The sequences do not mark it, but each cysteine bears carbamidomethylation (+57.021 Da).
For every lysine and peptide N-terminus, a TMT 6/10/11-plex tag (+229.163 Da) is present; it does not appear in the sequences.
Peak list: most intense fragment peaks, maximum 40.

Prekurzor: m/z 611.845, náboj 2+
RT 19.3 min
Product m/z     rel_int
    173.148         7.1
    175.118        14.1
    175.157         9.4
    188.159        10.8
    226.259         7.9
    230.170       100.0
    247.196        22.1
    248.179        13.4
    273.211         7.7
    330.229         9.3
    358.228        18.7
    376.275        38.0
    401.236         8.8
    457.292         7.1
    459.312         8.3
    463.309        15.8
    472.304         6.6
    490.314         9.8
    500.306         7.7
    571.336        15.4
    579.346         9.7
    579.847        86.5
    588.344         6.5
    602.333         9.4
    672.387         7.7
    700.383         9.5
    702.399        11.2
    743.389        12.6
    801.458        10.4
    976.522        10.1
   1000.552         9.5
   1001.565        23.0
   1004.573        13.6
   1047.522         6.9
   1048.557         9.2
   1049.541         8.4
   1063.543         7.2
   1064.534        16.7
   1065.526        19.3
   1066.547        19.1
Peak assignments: 175.12 y1 +R, 457.29 b2 +NL, 1048.56 b7, 602.33 y5-NH3, 579.85 parent-CH4SO++, 230.17 intact tag
Proposed peptide: NLM[Oxidation]PSFIR
Estimated probability: 90%
PTMs: oxidation on M3; Chemical formula: C52[13C]4H92N13[15N]O14S; Intensity explained: 35%

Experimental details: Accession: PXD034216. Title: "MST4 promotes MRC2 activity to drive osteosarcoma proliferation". Material from Homo sapiens was analysed. Conditions of this sample: strain: SaOS-2; material: osteosarcoma cells; tmt mix: MST4 overexpression and empty vector control, three replicates each. Enzyme used for proteolysis: trypsin. MS/MS on Orbitrap Fusion, fragmentation by HCD.